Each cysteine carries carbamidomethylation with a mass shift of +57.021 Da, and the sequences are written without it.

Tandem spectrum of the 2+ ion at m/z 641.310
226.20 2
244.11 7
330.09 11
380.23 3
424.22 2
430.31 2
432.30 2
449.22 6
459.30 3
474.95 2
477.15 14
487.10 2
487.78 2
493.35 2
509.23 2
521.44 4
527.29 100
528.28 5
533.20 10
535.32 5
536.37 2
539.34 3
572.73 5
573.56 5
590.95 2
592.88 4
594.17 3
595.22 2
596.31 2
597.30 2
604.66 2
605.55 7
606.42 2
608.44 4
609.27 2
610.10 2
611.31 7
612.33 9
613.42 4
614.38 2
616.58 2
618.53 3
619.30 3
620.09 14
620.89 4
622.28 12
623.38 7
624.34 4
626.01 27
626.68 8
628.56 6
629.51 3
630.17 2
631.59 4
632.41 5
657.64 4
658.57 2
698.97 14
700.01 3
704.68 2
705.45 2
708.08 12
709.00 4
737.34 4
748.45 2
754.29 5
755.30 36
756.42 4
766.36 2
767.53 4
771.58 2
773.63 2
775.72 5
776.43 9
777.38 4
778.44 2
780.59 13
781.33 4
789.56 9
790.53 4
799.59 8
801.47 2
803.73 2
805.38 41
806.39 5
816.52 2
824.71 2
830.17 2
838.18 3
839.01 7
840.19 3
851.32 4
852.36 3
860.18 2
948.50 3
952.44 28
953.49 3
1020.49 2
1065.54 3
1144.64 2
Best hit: TDIFYDPPASR, 99%
Molecular formula: C58H84N14O19
Calculated monoisotopic mass: 1280.6037 Da
Intensity explained: 48%
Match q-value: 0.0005
Precursor neutral mass: 1280.605 Da
Peak identities: 430.31: y4 | 527.29: y5 | 805.38: y7 | 952.44: y8 | 1065.54: y9 | 533.20: y9++ | 330.09: b3 | 477.15: b4 | 755.30: b6 | 1020.49: b9 | 244.11: y2-H2O | 509.23: y5-H2O | 459.30: b4-H2O | 622.28: b5-H2O | 737.34: b6-H2O | 449.22: a4 | 612.33: a5 | 528.28: y5 M+1 | 756.42: b6 M+1 | 806.39: y7 M+1 | 953.49: y8 M+1

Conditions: The sample originates from Mycobacterium tuberculosis variant bovis BCG. Experimental condition: strain: BCG; material: membrane vesicles; extract: SDS-PAGE in-gel tryptic digest. Digestion: trypsin. Instrument used: LTQ Orbitrap Velos Pro. Fragment tolerance: 0.5 m/z.